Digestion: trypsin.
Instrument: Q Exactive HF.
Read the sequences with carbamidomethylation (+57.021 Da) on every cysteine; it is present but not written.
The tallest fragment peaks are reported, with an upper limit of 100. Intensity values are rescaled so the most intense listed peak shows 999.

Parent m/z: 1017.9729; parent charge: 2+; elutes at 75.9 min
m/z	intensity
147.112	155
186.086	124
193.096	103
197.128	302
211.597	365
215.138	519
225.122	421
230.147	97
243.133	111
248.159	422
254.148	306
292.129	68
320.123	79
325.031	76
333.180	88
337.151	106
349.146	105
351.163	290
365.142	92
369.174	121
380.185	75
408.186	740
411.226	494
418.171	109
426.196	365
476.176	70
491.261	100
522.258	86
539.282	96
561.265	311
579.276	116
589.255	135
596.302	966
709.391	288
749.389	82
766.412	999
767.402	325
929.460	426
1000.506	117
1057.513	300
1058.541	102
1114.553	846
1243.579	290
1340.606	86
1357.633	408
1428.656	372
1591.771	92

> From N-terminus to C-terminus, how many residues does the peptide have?
20 residues long.

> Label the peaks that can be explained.
m/z 147.112: y1
m/z 186.086: int AN
m/z 215.138: a2
m/z 225.122: b2-H2O
m/z 230.147: y2-H2O
m/z 243.133: b2
m/z 248.159: y2
m/z 292.129: int QY
m/z 349.146: int YAN
m/z 365.142: int GSGY
m/z 369.174: b4-H2O
m/z 411.226: y3
m/z 426.196: b5-H2O
m/z 522.258: y4-NH3
m/z 539.282: y4
m/z 579.276: y5-NH3
m/z 589.255: b6-H2O
m/z 596.302: y5
m/z 709.391: y6
m/z 749.389: y7-NH3
m/z 766.412: y7
m/z 929.460: y8
m/z 1000.506: y9
m/z 1057.513: y10
m/z 1114.553: y11
m/z 1243.579: y12
m/z 1340.606: y13-NH3
m/z 1357.633: y13
m/z 1428.656: y14
m/z 1591.771: y15

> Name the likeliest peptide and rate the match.
ELGSGYANEGGAYGLGQYTK
Assignment confidence: 99%